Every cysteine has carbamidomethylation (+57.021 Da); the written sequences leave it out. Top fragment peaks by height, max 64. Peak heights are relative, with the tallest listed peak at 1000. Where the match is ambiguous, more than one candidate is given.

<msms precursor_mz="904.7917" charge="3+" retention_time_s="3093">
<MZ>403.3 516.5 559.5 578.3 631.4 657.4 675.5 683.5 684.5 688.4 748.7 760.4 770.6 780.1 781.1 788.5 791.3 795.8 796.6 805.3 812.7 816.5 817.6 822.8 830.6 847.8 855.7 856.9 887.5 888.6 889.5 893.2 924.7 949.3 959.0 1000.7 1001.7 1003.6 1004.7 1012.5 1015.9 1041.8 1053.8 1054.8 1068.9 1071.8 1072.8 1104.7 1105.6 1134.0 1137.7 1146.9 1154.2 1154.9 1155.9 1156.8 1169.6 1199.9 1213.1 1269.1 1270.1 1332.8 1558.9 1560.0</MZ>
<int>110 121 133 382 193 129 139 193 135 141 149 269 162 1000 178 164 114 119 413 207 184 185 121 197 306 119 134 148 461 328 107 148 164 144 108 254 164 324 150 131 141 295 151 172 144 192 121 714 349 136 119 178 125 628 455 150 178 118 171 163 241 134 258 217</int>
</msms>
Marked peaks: y3 +LDR at 403.3 | y4 +L at 516.5 | y5 +D at 631.4 | y6 +E at 760.4 | y7 +Q at 888.6 | y8 +D at 1003.6 | y9 +T at 1104.7 | y11 +DI at 1332.8 | y13 +PE at 1558.9 | y13²⁺ at 780.1 | y14²⁺ +T at 830.6 | y16²⁺ +QE at 959.0 | y17²⁺ +L at 1015.9 | b6 at 683.5 | b7 +L at 796.6 | b8 +Q at 924.7 | b9 +E at 1053.8 | b10 +T at 1154.9 | b10²⁺ at 578.3 | b13²⁺ +PED at 748.7 | b14²⁺ +I at 805.3 | b15²⁺ +T at 855.7 | b18²⁺ +DQE at 1041.8 | b10-NH3 at 1137.7 | b20-H2O²⁺ at 1146.9 | y7 iso1 at 889.5 | y8 iso1 at 1004.7 | y9 iso1 at 1105.6 | y13 iso1 at 1560.0
Proposed sequence: KQIAELLQETPEDITDQEDLLDR
Match probability: 0.99
Theoretical neutral mass: 2711.3501 Da
Backbone bonds with an ion: 14 of 22
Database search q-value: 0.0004
Protein: Isochorismatase (dhbB, P45743)
Protein positions: 237-259
Organism: Bacillus subtilis
Precursor neutral mass: 2711.353 Da

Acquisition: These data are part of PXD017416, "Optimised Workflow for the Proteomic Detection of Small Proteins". In terms of species, the sample is from Bacillus subtilis subsp. subtilis str. 168. Conditions of this sample: strain: 168 trp+; material: cells (intracellular proteins); extract: Arg-C digest; method: LTQ Orbitrap Elite, CID. Fragmentation by CID. Fragment tolerance: 0.5 m/z.